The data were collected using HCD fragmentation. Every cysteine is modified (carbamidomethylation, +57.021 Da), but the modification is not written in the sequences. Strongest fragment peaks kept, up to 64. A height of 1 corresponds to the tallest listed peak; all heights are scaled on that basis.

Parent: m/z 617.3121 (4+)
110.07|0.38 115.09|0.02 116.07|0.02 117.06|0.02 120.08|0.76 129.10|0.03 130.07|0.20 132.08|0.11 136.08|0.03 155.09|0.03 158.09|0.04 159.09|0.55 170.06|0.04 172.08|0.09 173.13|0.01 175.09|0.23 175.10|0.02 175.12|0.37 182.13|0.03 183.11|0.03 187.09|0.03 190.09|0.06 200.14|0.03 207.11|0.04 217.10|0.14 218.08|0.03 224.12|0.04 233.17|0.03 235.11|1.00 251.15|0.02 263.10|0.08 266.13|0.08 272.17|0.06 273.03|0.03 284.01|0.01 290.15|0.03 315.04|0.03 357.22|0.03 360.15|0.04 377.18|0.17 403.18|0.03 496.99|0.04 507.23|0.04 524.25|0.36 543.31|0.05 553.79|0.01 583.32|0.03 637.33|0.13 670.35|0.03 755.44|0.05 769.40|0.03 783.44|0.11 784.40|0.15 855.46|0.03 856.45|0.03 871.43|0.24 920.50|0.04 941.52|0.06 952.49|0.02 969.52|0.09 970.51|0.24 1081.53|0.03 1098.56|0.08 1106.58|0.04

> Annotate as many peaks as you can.
m/z 110.07: imm(H)
m/z 120.08: imm(F)
m/z 158.09: y_1-NH3+
m/z 159.09: imm(W)
m/z 175.12: y_1+
m/z 235.11: a_2+
m/z 251.15: internal LH
m/z 263.10: b_2+
m/z 266.13: internal HQ
m/z 290.15: y_2+
m/z 357.22: internal SLR
m/z 360.15: y_3-NH3+
m/z 377.18: y_3+
m/z 524.25: y_4+
m/z 543.31: internal WSLR
m/z 637.33: y_5+
m/z 784.40: y_6+
m/z 871.43: y_7+
m/z 952.49: y_8-H2O+
m/z 970.51: y_8+
m/z 1081.53: y_9-NH3+
m/z 1098.56: y_9+

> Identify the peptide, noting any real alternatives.
DFWSLRPESLHQVSFLFSDR (high, 99%)